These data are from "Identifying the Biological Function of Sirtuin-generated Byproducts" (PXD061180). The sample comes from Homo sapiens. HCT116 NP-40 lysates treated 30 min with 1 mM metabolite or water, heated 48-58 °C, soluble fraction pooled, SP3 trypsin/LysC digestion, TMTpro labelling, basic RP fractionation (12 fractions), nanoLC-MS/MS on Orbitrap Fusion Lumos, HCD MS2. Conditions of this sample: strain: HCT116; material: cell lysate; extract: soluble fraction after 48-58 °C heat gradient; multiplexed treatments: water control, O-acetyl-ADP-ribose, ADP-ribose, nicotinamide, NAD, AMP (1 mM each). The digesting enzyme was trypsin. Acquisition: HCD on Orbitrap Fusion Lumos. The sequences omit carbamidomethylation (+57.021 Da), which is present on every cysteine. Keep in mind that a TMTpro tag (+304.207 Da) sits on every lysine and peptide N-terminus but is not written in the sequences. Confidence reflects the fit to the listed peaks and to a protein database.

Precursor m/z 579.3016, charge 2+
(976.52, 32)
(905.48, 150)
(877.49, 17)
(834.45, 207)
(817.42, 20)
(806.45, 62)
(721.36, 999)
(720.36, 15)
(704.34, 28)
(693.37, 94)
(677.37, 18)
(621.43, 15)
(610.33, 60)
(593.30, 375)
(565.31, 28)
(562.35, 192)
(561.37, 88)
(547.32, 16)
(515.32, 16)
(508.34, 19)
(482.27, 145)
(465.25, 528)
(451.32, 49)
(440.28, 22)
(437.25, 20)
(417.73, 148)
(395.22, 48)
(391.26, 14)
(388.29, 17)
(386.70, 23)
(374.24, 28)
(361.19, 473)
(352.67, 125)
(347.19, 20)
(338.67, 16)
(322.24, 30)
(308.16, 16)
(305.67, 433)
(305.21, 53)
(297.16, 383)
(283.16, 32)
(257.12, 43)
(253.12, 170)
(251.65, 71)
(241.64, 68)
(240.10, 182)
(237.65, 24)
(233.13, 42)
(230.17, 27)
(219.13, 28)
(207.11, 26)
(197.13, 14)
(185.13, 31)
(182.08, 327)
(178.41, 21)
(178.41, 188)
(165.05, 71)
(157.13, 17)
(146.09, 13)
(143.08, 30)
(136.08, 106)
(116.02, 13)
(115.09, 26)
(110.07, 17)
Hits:
* CQQLAAY: 0.99
Molecular formula: C44[13C]7H81N11[15N]2O15S; Matched intensity: 49%; Bond coverage: 6 of 6; Species: Homo sapiens; Neutral mass: 1156.589 Da
Marked peaks:
  182.08 y1+
  253.12 y2+
  465.25 b1+
  593.30 b2+
  721.36 b3+
  834.45 b4+
  905.48 b5+
  976.52 b6+
  704.34 b3-NH3+
  817.42 b4-NH3+
  437.25 a1+
  806.45 a4+
  877.49 a5+
  115.09 AA-CO internal
  143.08 AA internal
  157.13 LA-CO internal
  185.13 LA internal
  257.12 QQ internal
  136.08 immonium Y
  305.21 tag ion